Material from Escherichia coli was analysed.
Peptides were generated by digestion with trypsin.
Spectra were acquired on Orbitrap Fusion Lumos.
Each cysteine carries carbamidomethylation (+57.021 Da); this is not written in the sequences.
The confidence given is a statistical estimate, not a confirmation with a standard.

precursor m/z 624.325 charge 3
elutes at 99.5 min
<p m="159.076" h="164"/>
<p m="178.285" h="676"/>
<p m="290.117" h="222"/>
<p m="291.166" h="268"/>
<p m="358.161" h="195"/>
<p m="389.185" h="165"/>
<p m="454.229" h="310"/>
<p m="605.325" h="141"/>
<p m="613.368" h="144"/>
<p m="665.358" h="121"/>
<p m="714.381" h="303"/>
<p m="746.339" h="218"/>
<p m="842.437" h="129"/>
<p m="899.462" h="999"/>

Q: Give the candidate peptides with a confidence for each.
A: SAMVLEDLIGQFLYGSK (confidence 0.99)

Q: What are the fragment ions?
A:
b2+: 159.076
b3+: 290.117
y3+: 291.166
internal LED: 358.161
b4+: 389.185
y4+: 454.229
y6+: 714.381
b7+: 746.339
y7+: 842.437
y8+: 899.462

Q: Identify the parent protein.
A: Intermembrane phospholipid transport system binding protein MlaD (mlaD, P64605), residues 139 to 155.